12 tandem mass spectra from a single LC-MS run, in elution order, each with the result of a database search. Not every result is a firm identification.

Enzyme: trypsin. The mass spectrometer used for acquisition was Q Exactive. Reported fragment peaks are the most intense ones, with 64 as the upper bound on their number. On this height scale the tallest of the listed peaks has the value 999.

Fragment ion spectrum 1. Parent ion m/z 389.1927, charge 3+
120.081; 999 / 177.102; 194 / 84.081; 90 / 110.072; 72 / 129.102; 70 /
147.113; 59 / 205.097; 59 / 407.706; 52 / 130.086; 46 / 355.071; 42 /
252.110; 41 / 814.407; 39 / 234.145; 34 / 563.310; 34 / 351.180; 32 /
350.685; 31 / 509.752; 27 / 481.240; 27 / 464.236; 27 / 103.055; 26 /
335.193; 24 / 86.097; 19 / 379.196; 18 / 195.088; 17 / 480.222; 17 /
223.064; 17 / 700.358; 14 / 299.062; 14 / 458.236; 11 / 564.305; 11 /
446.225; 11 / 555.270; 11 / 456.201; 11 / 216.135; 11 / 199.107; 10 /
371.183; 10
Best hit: FGFGGHVETSK
Est. probability: 0.99
Modifications: none
Chemical formula: C53H76N14O16
Precursor mass error: -0.1 ppm
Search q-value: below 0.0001
Order not shown by the fragments: none
Matched peaks: 84.08 imm. K-NH3, 110.07 imm. H, 120.08 imm. F, 129.10 y1-H2O+, 130.09 y1-NH3+, 147.11 y1+, 177.10 a2+, 195.09 int(GH), 205.10 b2+, 216.14 y2-H2O+, 234.15 y2+, 252.11 int(GGH), 335.19 y3+, 350.69 y6++, 351.18 int(GGHV), 379.20 y7++, 407.71 y8++, 446.23 y4-H2O+, 464.24 y4+, 481.24 y9++, 509.75 y10++, 563.31 y5+, 700.36 y6+, 814.41 y8+

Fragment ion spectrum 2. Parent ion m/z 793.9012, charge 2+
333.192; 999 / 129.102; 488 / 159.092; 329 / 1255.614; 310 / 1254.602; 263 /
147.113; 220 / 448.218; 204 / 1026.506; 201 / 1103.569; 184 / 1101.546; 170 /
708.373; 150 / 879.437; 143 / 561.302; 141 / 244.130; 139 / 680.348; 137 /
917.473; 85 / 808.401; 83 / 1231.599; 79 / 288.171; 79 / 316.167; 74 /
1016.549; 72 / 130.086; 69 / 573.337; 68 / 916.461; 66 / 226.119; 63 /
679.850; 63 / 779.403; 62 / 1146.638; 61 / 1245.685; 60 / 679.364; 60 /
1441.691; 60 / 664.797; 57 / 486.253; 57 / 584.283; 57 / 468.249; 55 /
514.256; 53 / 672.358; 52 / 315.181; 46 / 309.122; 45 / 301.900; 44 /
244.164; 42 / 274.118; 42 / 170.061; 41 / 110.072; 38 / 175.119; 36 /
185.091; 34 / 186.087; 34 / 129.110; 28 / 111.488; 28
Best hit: IDKEGQHAFIDWK
Est. probability: 0.99
Modifications: none
Chemical formula: C73H107N19O21
Precursor mass error: -0.7 ppm
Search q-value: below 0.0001
Order not shown by the fragments: I1-D2, K3-E4, G5-Q6
Matched peaks: 110.07 imm. H, 129.10 y1-H2O+, 130.09 y1-NH3+, 147.11 y1+, 159.09 imm. W, 186.09 int(GQ), 244.13 int(DK), 315.18 y2-H2O+, 316.17 y2-NH3+, 333.19 y2+, 448.22 y3+, 468.25 b4-H2O+, 486.25 b4+, 514.26 y8-NH3++, 561.30 y4+, 679.85 y11++, 708.37 y5+, 779.40 y6+, 808.40 b7+, 879.44 b8+, 916.46 y7+, 1026.51 b9+, 1101.55 y9+, 1254.60 b11+, 1255.61 b11+ isotope

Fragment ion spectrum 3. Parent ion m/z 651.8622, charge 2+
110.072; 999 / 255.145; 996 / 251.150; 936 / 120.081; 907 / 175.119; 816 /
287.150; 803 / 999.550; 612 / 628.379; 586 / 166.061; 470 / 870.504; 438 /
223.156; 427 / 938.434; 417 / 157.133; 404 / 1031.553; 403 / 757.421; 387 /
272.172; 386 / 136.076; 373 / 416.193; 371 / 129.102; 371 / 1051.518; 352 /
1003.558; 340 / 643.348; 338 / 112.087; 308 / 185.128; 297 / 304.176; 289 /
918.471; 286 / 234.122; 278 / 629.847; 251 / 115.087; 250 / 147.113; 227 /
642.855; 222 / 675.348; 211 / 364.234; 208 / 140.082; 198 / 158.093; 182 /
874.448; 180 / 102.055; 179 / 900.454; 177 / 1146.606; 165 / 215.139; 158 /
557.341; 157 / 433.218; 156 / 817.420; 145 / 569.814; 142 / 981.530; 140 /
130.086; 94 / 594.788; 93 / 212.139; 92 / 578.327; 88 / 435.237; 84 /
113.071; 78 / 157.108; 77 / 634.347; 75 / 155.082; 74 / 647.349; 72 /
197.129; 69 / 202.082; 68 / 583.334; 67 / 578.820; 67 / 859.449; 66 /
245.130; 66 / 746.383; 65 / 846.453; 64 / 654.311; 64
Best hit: FRELEAATLPR
Est. probability: 0.65
Alternative assignments: FRELEAATIPR, probability 0.35
Matched peaks for the leading candidate: 102.06 imm. E, 112.09 imm. R-NH3, 120.08 imm. F, 157.11 y1-H2O+, 158.09 y1-NH3+, 175.12 y1+, 197.13 int(TL-H2O), 215.14 int(TL), 255.15 y2-NH3+, 272.17 y2+, 287.15 b2-NH3+, 304.18 b2+, 416.19 b3-NH3+, 433.22 b3+, 557.34 y5+, 569.81 y10-NH3++, 578.33 y10++, 628.38 y6+, 642.86 parent-H2O++, 643.35 parent-NH3++, 647.35 a5+, 675.35 b5+, 746.38 b6+, 757.42 y7+, 817.42 b7+, 870.50 y8+, 900.45 b8-H2O+, 918.47 b8+, 981.53 y9-H2O+, 999.55 y9+, 1003.56 a9+, 1031.55 b9+

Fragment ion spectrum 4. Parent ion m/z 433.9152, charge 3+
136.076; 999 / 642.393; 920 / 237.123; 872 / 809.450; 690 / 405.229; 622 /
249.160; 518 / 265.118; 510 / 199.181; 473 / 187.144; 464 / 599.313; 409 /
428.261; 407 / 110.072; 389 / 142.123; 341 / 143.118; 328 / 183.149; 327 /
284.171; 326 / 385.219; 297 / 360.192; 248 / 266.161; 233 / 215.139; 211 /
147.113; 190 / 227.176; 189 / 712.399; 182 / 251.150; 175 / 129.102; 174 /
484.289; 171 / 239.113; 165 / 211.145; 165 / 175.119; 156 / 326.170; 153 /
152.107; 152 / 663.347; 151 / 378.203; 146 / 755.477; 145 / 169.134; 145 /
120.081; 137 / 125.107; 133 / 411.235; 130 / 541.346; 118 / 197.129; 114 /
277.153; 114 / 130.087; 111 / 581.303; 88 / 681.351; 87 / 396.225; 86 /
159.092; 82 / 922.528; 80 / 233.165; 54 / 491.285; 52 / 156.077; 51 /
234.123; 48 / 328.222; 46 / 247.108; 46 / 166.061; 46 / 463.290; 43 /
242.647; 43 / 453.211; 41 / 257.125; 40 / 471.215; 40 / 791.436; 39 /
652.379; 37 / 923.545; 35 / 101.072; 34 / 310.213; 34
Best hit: LTYLPLDVTHK
Est. probability: 0.99
Modifications: none
Chemical formula: C61H98N14O17
Precursor mass error: +0.3 ppm
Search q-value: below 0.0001
Order not shown by the fragments: L1-T2
Matched peaks: 110.07 imm. H, 129.10 y1-H2O+, 130.09 y1-NH3+, 136.08 imm. Y, 147.11 y1+, 183.15 int(LP-CO), 187.14 a2+, 197.13 b2-H2O+, 211.15 int(LP), 215.14 b2+, 237.12 int(TY-CO), 239.11 int(TH), 242.65 y4++, 247.11 int(TY-H2O), 249.16 int(YL-CO), 265.12 int(TY), 266.16 y2-H2O+, 277.15 int(YL), 284.17 y2+, 326.17 int(PLD), 360.19 b3-H2O+, 378.20 b3+, 385.22 y3+, 396.23 y7-H2O++, 405.23 y7++, 453.21 int(DVTH), 463.29 a4+, 484.29 y4+, 491.29 b4+, 581.30 y5-H2O+, 599.31 y5+, 663.35 int(PLDVTH), 712.40 y6+, 791.44 y7-H2O+, 809.45 y7+, 922.53 y8+

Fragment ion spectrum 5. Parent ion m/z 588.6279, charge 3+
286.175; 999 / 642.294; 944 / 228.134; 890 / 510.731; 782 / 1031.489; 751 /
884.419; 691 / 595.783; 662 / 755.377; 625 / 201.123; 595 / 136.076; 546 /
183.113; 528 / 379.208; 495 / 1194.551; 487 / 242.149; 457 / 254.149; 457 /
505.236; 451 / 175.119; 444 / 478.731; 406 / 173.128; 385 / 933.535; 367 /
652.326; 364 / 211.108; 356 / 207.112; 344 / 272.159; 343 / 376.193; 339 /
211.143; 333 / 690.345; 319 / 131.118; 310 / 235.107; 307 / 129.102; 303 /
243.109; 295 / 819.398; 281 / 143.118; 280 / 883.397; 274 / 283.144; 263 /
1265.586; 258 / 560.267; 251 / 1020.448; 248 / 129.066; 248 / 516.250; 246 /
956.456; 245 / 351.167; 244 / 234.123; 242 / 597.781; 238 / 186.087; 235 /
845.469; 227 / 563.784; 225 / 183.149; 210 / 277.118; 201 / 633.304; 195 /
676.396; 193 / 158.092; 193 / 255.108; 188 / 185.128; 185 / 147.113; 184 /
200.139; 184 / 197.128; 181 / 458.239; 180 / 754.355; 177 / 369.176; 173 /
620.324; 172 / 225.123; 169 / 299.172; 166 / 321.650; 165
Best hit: LNASLAYFEVHETNR
Est. probability: 0.99
Modifications: none
Chemical formula: C78H118N22O25
Precursor mass error: -1.1 ppm
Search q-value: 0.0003
Order not shown by the fragments: L1-N2, S4-L5, V10-N14
Matched peaks: 136.08 imm. Y, 158.09 y1-NH3+, 175.12 y1+, 200.14 a2+, 211.11 b2-NH3+, 228.13 b2+, 254.15 int(ASL-H2O), 272.16 int(ASL), 299.17 b3+, 369.18 b4-NH3+, 516.25 y8++, 597.78 y9++, 633.30 y10++, 755.38 y6+, 884.42 y7+, 1031.49 y8+, 1194.55 y9+, 1265.59 y10+

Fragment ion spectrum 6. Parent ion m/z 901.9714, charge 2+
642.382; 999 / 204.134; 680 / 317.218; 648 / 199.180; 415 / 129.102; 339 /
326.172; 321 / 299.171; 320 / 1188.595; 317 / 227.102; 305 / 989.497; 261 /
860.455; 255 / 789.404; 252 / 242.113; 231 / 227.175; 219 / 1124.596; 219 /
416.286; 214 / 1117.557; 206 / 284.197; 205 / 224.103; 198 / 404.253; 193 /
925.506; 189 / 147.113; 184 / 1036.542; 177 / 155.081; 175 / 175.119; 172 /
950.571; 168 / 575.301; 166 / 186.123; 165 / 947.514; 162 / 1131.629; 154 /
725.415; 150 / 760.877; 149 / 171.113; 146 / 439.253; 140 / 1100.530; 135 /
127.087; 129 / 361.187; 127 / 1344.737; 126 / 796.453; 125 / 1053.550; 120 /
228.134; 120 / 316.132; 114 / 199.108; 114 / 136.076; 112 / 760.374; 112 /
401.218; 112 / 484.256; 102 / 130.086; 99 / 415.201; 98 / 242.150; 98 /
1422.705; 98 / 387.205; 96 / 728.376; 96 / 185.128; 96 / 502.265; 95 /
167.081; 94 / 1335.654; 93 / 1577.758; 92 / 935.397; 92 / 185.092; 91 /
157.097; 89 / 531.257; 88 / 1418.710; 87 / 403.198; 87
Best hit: ILGPSFAQEAM[Oxidation]PEVIGK
Est. probability: 0.99
Modifications: oxidation on M11
Chemical formula: C81H131N19O25S
Precursor mass error: -0.1 ppm
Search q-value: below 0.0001
Order not shown by the fragments: A10-M11, P12-E13
Matched peaks: 127.09 int(GP-CO), 129.10 y1-H2O+, 130.09 y1-NH3+, 147.11 y1+, 155.08 int(GP), 157.10 int(PS-CO), 167.08 int(PS-H2O), 171.11 int(LG), 185.09 int(PS), 186.12 y2-H2O+, 199.11 int(PE-CO), 199.18 a2+, 204.13 y2+, 224.10 int(GPS-H2O), 227.10 int(PE), 227.18 b2+, 242.11 int(GPS), 284.20 b3+, 316.13 int(AM[Oxidation]P), 317.22 y3+, 326.17 int(PEV), 403.20 int(PSFA), 416.29 y4+, 439.25 int(PEVI), 531.26 int(PSFAQ), 642.38 y6+, 725.42 y7-CH4SO+, 728.38 y14-CH4SO++, 760.37 y14++, 760.88 y14++ isotope, 796.45 y8-CH4SO+, 860.46 y8+, 989.50 y9+, 1053.55 y10-CH4SO+, 1100.53 y10-NH3+, 1117.56 y10+, 1124.60 y11-CH4SO+, 1188.60 y11+, 1335.65 y12+, 1422.71 y13+

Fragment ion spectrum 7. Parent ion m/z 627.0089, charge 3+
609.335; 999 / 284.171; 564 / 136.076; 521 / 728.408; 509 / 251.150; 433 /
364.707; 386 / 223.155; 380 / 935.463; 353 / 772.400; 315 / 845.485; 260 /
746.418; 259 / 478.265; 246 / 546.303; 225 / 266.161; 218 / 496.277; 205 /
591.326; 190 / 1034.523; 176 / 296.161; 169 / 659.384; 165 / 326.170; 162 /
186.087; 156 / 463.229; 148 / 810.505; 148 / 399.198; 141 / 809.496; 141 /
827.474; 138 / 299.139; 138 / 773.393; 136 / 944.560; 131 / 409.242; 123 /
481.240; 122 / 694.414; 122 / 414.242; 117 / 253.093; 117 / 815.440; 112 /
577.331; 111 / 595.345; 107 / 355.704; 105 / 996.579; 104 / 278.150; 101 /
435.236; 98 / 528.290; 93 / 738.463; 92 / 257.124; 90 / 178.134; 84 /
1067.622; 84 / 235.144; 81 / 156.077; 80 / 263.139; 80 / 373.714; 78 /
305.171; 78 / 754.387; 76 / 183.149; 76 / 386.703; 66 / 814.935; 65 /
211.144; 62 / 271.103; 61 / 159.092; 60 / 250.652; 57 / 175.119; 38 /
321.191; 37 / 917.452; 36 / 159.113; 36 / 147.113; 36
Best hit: HLPPTLSVVYYPLDHK
Est. probability: 0.99
Modifications: none
Chemical formula: C90H135N21O23
Precursor mass error: +0.5 ppm
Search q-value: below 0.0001
Order not shown by the fragments: H1-L2, P3-T5, P12-L13
Matched peaks: 136.08 imm. Y, 147.11 y1+, 183.15 int(LP-CO), 211.14 int(LP), 223.16 a2+, 235.14 int(VY-CO), 251.15 b2+, 253.09 int(DH), 263.14 int(VY), 266.16 y2-H2O+, 278.15 int(PPT-H2O), 284.17 y2+, 296.16 int(PPT), 305.17 y5++, 321.19 b6-H2O++, 326.17 int(PLD), 364.71 b7-H2O++, 373.71 b7++, 386.70 y6++, 399.20 y3+, 409.24 int(LPPT), 414.24 b8-H2O++, 463.23 int(PLDH), 496.28 int(PPTLS), 528.29 b5-H2O+, 546.30 b5+, 591.33 y5-H2O+, 595.35 int(PPTLSV), 609.34 y5+, 659.38 b6+, 728.41 b7-H2O+, 746.42 b7+, 754.39 y6-H2O+, 772.40 y6+, 814.94 y14++, 815.44 y14++ isotope, 827.47 b8-H2O+, 845.49 b8+, 917.45 y7-H2O+, 935.46 y7+, 944.56 b9+, 1034.52 y8+

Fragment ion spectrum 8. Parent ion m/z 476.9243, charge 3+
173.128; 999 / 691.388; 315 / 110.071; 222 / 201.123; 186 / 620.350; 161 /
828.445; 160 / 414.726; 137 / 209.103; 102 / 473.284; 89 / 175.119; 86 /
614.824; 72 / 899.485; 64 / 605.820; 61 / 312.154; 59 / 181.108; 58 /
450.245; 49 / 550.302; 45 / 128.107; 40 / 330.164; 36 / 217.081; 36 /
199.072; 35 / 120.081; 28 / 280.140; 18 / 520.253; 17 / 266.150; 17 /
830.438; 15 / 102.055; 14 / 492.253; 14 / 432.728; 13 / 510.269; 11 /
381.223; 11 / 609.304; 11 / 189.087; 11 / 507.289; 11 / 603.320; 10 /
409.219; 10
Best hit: SLESLAHAFGQIR
Est. probability: 0.99
Modifications: none
Chemical formula: C63H101N19O19
Precursor mass error: -0.7 ppm
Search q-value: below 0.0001
Order not shown by the fragments: S1-L2, S4-L5, G10-I12
Matched peaks: 102.06 imm. E, 110.07 imm. H, 120.08 imm. F, 173.13 a2+, 175.12 y1+, 181.11 int(AH-CO), 189.09 int(ES-CO), 199.07 int(ES-H2O), 201.12 b2+, 209.10 int(AH), 217.08 int(ES), 280.14 int(AHA), 312.15 b3-H2O+, 330.16 b3+, 409.22 int(SLAH), 414.73 y7++, 450.25 y8++, 473.28 y4+, 550.30 y10++, 603.32 y5-NH3+, 605.82 y11-H2O++, 614.82 y11++, 620.35 y5+, 691.39 y6+, 828.45 y7+, 899.49 y8+

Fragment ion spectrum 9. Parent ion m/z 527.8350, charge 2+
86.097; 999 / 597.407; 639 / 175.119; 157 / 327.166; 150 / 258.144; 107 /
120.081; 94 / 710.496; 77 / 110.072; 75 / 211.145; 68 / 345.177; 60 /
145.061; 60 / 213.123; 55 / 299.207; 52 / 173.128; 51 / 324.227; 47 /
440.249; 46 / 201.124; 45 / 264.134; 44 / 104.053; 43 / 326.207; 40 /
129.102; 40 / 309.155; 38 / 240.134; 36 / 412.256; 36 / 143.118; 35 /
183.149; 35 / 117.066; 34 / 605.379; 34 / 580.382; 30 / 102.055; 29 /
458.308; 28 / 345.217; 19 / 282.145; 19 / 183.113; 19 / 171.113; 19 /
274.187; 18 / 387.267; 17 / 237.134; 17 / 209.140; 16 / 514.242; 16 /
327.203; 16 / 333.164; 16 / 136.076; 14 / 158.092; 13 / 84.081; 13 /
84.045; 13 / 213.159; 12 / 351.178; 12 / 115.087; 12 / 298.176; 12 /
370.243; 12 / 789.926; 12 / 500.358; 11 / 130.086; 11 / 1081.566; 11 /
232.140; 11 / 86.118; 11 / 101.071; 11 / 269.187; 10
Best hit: SGLSLPLLVR
Est. probability: 0.99
Modifications: none
Chemical formula: C48H87N13O13
Precursor mass error: +0.8 ppm
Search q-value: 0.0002
Order not shown by the fragments: S1-G2
Matched peaks: 86.10 imm. L/I, 117.07 a2+, 143.12 int(GL-CO), 145.06 b2+, 158.09 y1-NH3+, 171.11 int(GL), 173.13 int(LS-CO), 175.12 y1+, 183.11 int(LS-H2O), 183.15 int(LP-CO), 201.12 int(LS), 211.15 int(LP), 213.16 int(LV), 240.13 b3-H2O+, 258.14 b3+, 274.19 y2+, 298.18 int(SLP), 299.21 y5++, 324.23 int(LPL), 327.17 b4-H2O+, 345.18 b4+, 370.24 y3-NH3+, 387.27 y3+, 440.25 b5-H2O+, 500.36 y4+, 580.38 y5-NH3+, 597.41 y5+, 710.50 y6+

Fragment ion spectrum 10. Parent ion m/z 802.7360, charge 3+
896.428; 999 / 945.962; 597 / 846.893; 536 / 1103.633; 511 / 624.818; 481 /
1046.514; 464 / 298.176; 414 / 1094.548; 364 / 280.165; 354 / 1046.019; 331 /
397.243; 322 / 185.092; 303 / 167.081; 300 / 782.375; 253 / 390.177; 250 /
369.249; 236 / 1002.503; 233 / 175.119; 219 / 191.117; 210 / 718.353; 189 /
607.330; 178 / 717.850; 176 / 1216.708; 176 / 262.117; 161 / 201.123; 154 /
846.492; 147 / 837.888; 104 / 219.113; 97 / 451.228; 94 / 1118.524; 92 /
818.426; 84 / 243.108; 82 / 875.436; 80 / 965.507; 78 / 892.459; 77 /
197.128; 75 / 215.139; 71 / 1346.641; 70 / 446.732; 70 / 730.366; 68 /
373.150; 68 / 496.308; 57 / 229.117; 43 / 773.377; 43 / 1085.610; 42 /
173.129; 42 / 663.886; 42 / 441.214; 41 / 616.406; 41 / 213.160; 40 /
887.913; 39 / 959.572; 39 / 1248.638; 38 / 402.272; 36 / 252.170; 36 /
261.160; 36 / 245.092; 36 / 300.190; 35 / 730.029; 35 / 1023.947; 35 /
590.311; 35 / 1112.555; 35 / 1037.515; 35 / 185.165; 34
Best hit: FAPSLVVEEADINEGLDRFER
Est. probability: 0.99
Modifications: none
Chemical formula: C106H164N28O36
Precursor mass error: -0.1 ppm
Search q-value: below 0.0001
Order not shown by the fragments: F1-A2, A10-D11, I12-E14, G15-D17, F19-E20
Matched peaks: 167.08 int(PS-H2O), 173.13 int(SL-CO), 175.12 y1+, 185.09 int(PS), 185.17 int(LV-CO), 191.12 a2+, 201.12 int(SL), 213.16 int(LV), 219.11 b2+, 229.12 int(VE), 280.17 int(PSL-H2O), 298.18 int(PSL), 300.19 int(SLV), 397.24 int(PSLV), 446.73 y7++, 451.23 y3+, 496.31 int(PSLVV), 590.31 y4-NH3+, 607.33 y4+, 624.82 y10++, 717.85 y12++, 718.35 y12++ isotope, 730.03 y19+++, 730.37 y19+++ isotope, 782.38 y13++, 837.89 y14-H2O++, 846.89 y14++, 875.44 y7-NH3+, 887.91 y15-NH3++, 892.46 y7+, 896.43 y15++, 945.96 y16++, 1002.50 y17++, 1037.52 y18-NH3++, 1046.02 y18++, 1046.51 y18++ isotope, 1094.55 y19++, 1118.52 y9-NH3+, 1248.64 y10+, 1346.64 y11-NH3+
Likely co-fragmented peptide: FNQIGSLTETLAAIK, charge 2, m/z 803.45; its peaks: 262.12 b2+, 390.18 b3+, 402.27 y4+, 616.41 y6+, 846.49 y8+, 959.57 y9+, 1103.63 y11+, 1216.71 y12+

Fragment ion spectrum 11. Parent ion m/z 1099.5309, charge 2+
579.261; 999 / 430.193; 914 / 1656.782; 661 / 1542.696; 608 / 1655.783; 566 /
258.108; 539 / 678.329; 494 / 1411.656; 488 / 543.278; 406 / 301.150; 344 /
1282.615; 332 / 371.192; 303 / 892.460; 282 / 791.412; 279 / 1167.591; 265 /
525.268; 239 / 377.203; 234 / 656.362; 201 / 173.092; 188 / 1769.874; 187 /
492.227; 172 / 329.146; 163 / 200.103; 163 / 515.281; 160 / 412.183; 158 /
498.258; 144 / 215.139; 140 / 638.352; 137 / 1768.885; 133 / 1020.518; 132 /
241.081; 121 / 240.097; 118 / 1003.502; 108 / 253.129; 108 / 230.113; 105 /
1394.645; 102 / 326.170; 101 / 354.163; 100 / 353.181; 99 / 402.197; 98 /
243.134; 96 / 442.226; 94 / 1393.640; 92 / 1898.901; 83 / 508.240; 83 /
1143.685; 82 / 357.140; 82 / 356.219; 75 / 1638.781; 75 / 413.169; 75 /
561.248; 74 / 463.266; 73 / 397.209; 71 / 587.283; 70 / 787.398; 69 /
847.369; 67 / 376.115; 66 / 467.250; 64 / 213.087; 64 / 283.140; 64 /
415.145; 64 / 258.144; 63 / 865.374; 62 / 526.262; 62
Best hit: TAQEILM[Oxidation]ADFQTLVTDTER
Est. probability: 0.90
Modifications: oxidation on M7
Chemical formula: C93H152N24O35S
Precursor mass error: -4.6 ppm
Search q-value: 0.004
Order not shown by the fragments: T1-A2, M7-R19
Matched peaks: 173.09 b2+, 283.14 b3-H2O+, 301.15 b3+, 329.15 int(AQE), 353.18 int(QEI-H2O), 356.22 int(EIL), 371.19 int(QEI), 402.20 a4+, 412.18 b4-H2O+, 413.17 b4-NH3+, 430.19 b4+, 442.23 int(AQEI), 515.28 a5+, 525.27 b5-H2O+, 543.28 b5+, 638.35 b6-H2O+, 656.36 b6+, 1542.70 y13+, 1638.78 y14-NH3+, 1655.78 y14+, 1656.78 y14+ isotope, 1768.89 y15+, 1769.87 y15+ isotope

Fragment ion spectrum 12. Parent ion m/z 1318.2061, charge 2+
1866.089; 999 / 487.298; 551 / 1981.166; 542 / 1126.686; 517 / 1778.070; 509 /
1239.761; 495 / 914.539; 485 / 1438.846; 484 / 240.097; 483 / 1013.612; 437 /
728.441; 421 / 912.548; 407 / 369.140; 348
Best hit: QQEAAQDSPLEQALLVSVAGIAAGLR
Est. probability: 0.90
Modifications: none
Chemical formula: C113H191N33O39
Precursor mass error: -0.0 ppm
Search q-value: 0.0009
Order not shown by the fragments: Q1-S8, P9-E11, Q12-A13, S17-V18, A19-I21, A22-R26
Matched peaks: 240.10 b2-NH3+, 369.14 b3-NH3+, 487.30 y5+, 728.44 y8+, 914.54 y10+, 1013.61 y11+, 1126.69 y12+, 1239.76 y13+, 1438.85 y15+, 1778.07 y18+